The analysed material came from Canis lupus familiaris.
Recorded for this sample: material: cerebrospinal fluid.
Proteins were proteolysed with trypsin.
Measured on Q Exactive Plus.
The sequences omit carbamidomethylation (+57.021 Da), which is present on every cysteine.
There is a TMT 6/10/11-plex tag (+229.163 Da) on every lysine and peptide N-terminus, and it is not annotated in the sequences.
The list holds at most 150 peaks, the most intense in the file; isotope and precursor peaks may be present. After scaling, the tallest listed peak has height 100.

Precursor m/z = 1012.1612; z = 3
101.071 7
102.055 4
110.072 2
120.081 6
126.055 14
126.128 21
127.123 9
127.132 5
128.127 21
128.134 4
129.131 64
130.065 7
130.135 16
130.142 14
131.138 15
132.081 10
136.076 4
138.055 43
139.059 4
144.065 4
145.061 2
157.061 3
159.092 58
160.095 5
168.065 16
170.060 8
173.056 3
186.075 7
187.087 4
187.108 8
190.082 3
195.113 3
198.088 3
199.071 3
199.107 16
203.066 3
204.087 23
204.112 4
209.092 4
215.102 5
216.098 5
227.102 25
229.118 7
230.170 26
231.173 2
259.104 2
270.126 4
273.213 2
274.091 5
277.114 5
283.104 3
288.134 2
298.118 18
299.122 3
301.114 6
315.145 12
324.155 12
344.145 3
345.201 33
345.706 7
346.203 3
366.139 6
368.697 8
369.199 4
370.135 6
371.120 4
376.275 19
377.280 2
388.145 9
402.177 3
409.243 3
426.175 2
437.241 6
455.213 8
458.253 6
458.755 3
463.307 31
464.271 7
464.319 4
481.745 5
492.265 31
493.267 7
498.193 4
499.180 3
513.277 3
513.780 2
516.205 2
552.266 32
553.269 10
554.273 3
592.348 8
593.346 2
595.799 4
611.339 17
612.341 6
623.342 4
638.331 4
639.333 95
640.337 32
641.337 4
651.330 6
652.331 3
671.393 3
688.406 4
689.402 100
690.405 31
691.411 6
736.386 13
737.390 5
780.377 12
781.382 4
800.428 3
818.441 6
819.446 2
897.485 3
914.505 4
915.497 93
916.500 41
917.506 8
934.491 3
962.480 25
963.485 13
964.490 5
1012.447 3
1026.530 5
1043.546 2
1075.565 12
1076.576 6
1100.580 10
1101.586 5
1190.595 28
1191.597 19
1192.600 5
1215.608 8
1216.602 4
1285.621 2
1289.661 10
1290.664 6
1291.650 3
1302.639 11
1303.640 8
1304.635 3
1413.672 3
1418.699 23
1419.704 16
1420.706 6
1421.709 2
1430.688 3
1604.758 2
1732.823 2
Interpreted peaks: 689.40 [y4], 639.33 [b3], 915.50 [y6], 129.13 [reporter], 159.09 [imm W], 916.50 [y6 13C], 345.20 [b1], 552.27 [PPEID internal], 640.34 [b3 13C], 463.31 [y2], 492.27 [b2], 690.41 [y4 13C], 1190.60 [b8], 230.17 [cleaved tag], 227.10 [PE internal], 962.48 [b6], 1418.70 [b10], 128.13 [reporter], 126.13 [reporter], 1191.60 [b8 13C], 376.28 [y1], 611.34 [a3], 1419.70 [b10 13C], 130.14 [reporter], 199.11 [PE-CO internal], 131.14 [reporter], 130.14 [reporter], 736.39 [b4], 963.49 [b6 13C], 324.16 [PPE internal], 315.15 [WQ internal], 1075.57 [b7], 1302.64 [y10], 1289.66 [b9], 1100.58 [y8], 553.27 [PPEID internal 13C], 388.15 [QSN[Deamidated]G internal], 127.12 [reporter], 917.51 [y6 13C2], 455.21 [PEID internal], 1303.64 [y10 13C], 592.35 [y3], 187.11 [DV-CO internal], 1215.61 [y9], 493.27 [b2 13C], 464.27 [a2], 229.12 [ID internal], 101.07 [imm Q], 120.08 [imm F], 458.25 [y6++], 818.44 [y5], 1290.66 [b9 13C], 301.11 [N[Deamidated]GQ internal], 1076.58 [b7 13C], 437.24 [PPEI internal], 1420.71 [b10 13C2], 612.34 [a3 13C], 691.41 [y4 13C2], 651.33 [PPEIDV internal], 1192.60 [b8 13C2], 160.10 [imm W 13C], 737.39 [b4 13C], 1101.59 [y8 13C], 127.13 [reporter], 215.10 [DV internal], 216.10 [QS internal], 1026.53 [y7-NH3], 964.49 [b6 13C2], 641.34 [b3 13C2], 102.06 [imm E], 1216.60 [y9 13C], 128.13 [reporter], 209.09 [PE-H2O internal], 934.49 [a6], 344.15 [DVE internal], 1413.67 [y11-NH3], 173.06 [N[Deamidated]G internal], 800.43 [y5-H2O], 554.27 [PPEID internal 13C2], 198.09 [QS-H2O internal], 897.49 [y6-H2O], 203.07 [SN[Deamidated] internal], 1304.64 [y10 13C2], 1430.69 [y11], 513.28 [y7-H2O++], 458.76 [y6++ 13C], 195.11 [PP internal], 346.20 [b1 13C], 652.33 [PPEIDV internal 13C], 671.39 [y4-H2O], 402.18 [WQS internal], 377.28 [y1 13C], 819.45 [y5 13C], 1285.62 [y10-NH3], 231.17 [cleaved tag 13C], 513.78 [y7-H2O++ 13C], 1043.55 [y7], 1732.82 [b12], 145.06 [N[Deamidated]G-CO internal], 1421.71 [b10 13C3]
Best candidate: DFFPPEIDVEWQSN[Deamidated]GQPEPESK - 99%
Modified residues: deamidation on N14
Elemental formula: C132[13C]8H202N28[15N]2O45
Theoretical neutral mass: 3033.4649 Da
Error: -1.0 ppm
Matched intensity: 81%
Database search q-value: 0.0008